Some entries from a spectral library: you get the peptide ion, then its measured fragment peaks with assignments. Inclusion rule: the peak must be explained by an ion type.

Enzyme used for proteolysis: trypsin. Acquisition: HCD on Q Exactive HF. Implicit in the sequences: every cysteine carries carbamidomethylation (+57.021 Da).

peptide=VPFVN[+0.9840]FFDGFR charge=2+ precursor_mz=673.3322
120.081	100	imm(F)
169.134	20	a2
175.119	21	y1
197.129	22	b2
344.198	15	b3
379.209	29	y3
459.222	5	PFVN[+0.9840] internal
641.301	7	y5
788.373	29	y6
903.399	40	y7
1002.468	27	y8
1149.539	16	y9
ID confidence: very high, 99%